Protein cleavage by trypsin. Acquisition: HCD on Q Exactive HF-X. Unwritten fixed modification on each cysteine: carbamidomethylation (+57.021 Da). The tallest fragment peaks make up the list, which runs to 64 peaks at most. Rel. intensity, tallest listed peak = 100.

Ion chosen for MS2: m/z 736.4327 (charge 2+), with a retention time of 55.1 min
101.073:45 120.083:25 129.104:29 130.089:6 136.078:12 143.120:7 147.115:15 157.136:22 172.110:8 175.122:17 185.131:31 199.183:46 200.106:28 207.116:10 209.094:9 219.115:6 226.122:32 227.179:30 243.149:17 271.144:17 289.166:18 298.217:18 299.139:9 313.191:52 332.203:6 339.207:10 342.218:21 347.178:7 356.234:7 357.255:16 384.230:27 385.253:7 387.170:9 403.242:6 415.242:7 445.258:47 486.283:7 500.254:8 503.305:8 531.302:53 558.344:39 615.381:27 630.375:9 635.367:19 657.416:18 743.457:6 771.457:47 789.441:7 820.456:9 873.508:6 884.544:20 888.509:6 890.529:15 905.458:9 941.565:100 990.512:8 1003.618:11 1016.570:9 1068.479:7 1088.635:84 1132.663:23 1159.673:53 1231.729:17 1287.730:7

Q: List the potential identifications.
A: LAQAFGLNVIGVNR
How sure: 99%

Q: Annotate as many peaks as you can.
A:
- 175.12: y1
- 289.17: y2
- 445.26: y4
- 558.34: y5
- 657.42: y6
- 771.46: y7
- 884.54: y8
- 941.57: y9
- 1088.64: y10
- 1159.67: y11
- 1287.73: y12
- 185.13: b2
- 313.19: b3
- 384.23: b4
- 531.30: b5
- 157.14: a2
- 356.23: a4
- 503.31: a5
- 172.11: internal AQ-CO
- 200.11: internal AQ
- 219.12: internal AF
- 271.14: internal AQA
- 347.18: internal QAF
- 101.07: immonium Q
- 120.08: immonium F

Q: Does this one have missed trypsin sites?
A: No site was missed.

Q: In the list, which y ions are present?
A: y1, y2, y4, y5, y6, y7, y8, y9, y10, y11 and y12.